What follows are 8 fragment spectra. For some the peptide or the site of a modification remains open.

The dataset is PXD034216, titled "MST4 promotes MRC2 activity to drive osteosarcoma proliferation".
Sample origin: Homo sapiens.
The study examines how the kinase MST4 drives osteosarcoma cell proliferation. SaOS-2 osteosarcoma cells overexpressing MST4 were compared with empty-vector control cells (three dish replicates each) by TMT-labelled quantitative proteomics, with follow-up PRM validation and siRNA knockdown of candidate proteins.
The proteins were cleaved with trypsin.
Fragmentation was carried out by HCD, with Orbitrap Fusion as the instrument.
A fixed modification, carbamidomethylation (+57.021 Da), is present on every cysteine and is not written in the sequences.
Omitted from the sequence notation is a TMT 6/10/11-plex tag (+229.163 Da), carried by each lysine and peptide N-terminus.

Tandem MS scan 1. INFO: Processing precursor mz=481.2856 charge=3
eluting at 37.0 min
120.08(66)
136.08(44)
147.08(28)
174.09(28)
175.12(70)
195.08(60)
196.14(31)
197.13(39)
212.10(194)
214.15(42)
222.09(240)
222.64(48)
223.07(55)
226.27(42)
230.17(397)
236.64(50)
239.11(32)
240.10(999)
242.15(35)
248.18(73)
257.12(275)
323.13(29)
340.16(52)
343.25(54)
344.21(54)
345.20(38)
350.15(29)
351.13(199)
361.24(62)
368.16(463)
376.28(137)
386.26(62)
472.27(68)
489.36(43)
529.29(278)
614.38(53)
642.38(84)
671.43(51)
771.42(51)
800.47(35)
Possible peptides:
* NQGIEE[Dehydrated]ALK: probable, 85%
Elemental formula: C58[13C]8H110N14[15N]2O19
Cleavages seen: 7 of 8
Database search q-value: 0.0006
Assigned peaks:
- 230.17: intact tag
- 529.29: b3
- 376.28: y1
- 642.38: b4
- 472.27: b2
- 344.21: b1
- 614.38: a4
- 771.42: b5
- 671.43: y4
- 489.36: y2
- 800.47: y5

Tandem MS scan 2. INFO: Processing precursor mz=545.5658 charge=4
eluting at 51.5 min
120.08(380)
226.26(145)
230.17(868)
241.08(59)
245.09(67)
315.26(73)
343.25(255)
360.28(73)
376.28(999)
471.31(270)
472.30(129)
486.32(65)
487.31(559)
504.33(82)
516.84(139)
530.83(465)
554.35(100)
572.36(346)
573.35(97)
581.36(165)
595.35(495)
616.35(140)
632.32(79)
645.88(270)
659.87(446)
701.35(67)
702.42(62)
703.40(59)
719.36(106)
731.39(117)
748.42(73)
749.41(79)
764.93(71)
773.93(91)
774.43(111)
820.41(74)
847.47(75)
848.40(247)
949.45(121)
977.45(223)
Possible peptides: none found

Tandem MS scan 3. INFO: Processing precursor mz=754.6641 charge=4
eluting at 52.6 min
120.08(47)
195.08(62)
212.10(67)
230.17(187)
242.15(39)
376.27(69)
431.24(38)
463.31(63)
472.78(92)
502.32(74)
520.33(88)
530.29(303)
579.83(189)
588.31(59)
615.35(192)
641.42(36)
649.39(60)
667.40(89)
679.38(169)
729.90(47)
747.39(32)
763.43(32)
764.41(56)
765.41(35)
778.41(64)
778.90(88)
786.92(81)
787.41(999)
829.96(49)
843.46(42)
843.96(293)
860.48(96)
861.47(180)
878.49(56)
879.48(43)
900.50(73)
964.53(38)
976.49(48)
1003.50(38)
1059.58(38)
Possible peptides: no confident match

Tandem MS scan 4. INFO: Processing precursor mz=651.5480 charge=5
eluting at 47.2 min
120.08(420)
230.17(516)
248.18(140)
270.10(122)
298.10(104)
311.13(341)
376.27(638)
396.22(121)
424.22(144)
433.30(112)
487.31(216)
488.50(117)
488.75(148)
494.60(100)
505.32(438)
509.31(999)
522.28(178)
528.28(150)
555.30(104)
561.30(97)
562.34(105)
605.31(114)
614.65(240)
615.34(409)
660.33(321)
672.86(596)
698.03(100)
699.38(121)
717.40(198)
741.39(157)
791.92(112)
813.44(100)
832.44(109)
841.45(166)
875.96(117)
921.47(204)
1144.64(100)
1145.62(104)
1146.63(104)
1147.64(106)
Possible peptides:
* AIMKDPDDHTVCHLLFANQ[Ammonia-loss]TEK: unlikely, 35%
* AIMKDPDDHTVCHLLFAN[Ammonia-loss]QTEK: unlikely, 5%
These differ only in where the modification sits.
Assigned peaks under the best match:
- 509.31: b5++
- 376.27: y1
- 672.86: b8++
- 230.17: intact tag
- 505.32: y2
- 120.08: imm. F
- 660.33: b13+++
- 614.65: b12+++
- 487.31: y2-H2O
- 921.47: b12++
- 717.40: y4
- 841.45: b11++
- 741.39: b9++
- 528.28: b10+++
- 270.10: int. CH-CO
- 699.38: y4-H2O
- 791.92: b10++
- 832.44: b11-H2O++
- 298.10: int. CH
- 494.60: b9+++
- 698.03: b14+++
- 561.30: b11+++

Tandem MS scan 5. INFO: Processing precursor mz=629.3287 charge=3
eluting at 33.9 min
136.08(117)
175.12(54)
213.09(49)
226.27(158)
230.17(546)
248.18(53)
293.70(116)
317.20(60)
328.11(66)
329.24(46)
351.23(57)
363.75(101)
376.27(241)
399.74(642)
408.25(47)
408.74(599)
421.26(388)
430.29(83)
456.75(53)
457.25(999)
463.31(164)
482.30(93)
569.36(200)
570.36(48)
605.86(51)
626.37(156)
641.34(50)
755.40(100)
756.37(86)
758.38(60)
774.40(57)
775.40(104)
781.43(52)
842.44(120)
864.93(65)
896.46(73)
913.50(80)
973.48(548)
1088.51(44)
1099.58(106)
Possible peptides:
* SIRPDN[Deamidated]MSEYSK: confident, 99%
Elemental formula: C75[13C]8H134N18[15N]2O27S
Cleavages seen: 9 of 11
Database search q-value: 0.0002
Assigned peaks:
- 457.25: b6++
- 399.74: b5++
- 973.48: y6
- 230.17: intact tag
- 376.27: y1
- 569.36: b3-NH3
- 463.31: y2
- 626.37: y3
- 842.44: y5
- 136.08: imm. Y
- 293.70: b3++
- 430.29: b2
- 896.46: b6-NH3
- 328.11: int. PDN[Deamidated]
- 317.20: b1
- 781.43: b5-NH3
- 213.09: int. PD
- 1088.51: y7

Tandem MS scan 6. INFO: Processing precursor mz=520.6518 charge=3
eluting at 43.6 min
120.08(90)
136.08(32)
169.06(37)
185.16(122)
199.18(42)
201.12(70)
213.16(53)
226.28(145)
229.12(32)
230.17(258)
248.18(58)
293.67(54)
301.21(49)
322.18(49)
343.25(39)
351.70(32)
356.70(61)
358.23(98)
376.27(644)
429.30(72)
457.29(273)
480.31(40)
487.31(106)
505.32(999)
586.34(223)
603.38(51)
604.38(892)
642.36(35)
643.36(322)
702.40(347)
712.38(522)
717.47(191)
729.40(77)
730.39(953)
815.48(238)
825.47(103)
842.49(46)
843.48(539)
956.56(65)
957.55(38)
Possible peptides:
* AGVEGSLIVEK: confident, 99%
Elemental formula: C64[13C]8H124N14[15N]2O21
Cleavages seen: 10 of 10
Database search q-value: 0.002
Assigned peaks:
- 505.32: y2
- 730.39: b6
- 604.38: y3
- 376.27: y1
- 843.48: b7
- 712.38: b6-H2O
- 702.40: a6
- 643.36: b5
- 457.29: b3
- 230.17: intact tag
- 815.48: a7
- 586.34: b4
- 717.47: y4
- 185.16: int. IV-CO
- 487.31: y2-H2O
- 825.47: b7-H2O
- 358.23: b2
- 429.30: a3
- 201.12: int. SL
- 956.56: b8
- 213.16: int. IV
- 301.21: b1
- 229.12: int. VE

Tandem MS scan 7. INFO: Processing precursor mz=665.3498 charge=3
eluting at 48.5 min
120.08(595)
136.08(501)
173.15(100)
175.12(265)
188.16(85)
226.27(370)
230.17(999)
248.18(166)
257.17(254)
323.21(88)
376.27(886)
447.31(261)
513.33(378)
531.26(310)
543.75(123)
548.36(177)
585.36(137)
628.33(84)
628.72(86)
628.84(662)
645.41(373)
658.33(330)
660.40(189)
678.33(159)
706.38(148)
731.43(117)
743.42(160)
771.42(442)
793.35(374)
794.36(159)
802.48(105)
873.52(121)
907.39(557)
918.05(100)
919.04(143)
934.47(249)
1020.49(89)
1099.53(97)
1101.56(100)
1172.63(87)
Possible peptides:
* EGDFN[Deamidated]NLTAAAFHK: probable, 85%
* EGDFNN[Deamidated]LTAAAFHK: unlikely, 10%
These differ only in where the modification sits.
Elemental formula: C84[13C]8H138N20[15N]2O27
Cleavages seen: 11 of 13
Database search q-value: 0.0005
Assigned peaks under the best match:
- 230.17: intact tag
- 376.27: y1
- 120.08: imm. F
- 907.39: b6
- 513.33: y2
- 793.35: b5
- 531.26: b3
- 257.17: y2++
- 660.40: y3
- 678.33: b4
- 873.52: y6
- 731.43: y4
- 802.48: y5
- 1020.49: b7

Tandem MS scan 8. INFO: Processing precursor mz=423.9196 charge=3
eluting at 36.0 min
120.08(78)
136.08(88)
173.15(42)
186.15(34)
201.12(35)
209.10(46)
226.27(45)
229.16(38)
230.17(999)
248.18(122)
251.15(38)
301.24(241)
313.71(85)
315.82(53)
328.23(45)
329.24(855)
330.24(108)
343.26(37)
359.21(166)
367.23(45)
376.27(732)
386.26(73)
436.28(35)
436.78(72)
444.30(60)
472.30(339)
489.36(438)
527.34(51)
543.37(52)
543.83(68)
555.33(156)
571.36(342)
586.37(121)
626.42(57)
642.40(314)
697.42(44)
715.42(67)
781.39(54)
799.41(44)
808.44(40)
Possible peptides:
* VPEED[Dehydrated]LK: probable, 85%
Elemental formula: C52[13C]8H98N10[15N]2O17
Cleavages seen: 5 of 6
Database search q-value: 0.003
Assigned peaks:
- 230.17: intact tag
- 329.24: b1
- 376.27: y1
- 489.36: y2
- 301.24: a1
- 555.33: b3
- 586.37: y3
- 715.42: y4
- 781.39: b5
- 527.34: a3